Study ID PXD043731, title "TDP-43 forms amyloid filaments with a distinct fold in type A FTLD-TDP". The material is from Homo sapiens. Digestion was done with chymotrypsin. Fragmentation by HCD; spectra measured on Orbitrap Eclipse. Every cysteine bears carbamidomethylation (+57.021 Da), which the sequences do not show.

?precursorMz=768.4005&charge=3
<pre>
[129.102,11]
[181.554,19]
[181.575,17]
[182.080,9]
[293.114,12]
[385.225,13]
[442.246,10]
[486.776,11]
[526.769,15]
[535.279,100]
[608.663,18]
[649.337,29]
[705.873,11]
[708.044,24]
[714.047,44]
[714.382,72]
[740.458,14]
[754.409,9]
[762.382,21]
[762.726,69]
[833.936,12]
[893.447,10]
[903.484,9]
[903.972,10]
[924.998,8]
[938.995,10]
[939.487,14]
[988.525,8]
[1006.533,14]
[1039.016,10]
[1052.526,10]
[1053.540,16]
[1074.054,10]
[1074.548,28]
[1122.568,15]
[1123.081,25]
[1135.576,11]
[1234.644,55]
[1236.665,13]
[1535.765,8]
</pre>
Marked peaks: 182.08 -> y1+ +Y | 893.45 -> y7+ | 1006.53 -> y8+ +L | 1135.58 -> y9+ +E | 1234.64 -> y10+ +V | 1074.05 -> y19++ | 385.23 -> b7++ | 442.25 -> b8++ +N | 535.28 -> b10++ +AD | 649.34 -> b12++ +VE | 705.87 -> b13++ +L | 833.94 -> b15++ +QQ | 293.11 -> y2-H2O+ | 988.53 -> y8-H2O+ | 1052.53 -> b10-NH3+ | 526.77 -> b10-NH3++ | 939.00 -> b17-NH3++ | 762.73 -> parent-NH3+++
What it could be:
1. RAGSQLRNADVELQQRAVEY (0.90)
Modified residues: none; Error: +0.8 ppm; Matched intensity: 49%; Cleavages seen: 9 of 19; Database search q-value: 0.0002; Precursor neutral mass: 2302.180 Da; Order taken from the database: A2-R7, A9-D10, R16-E19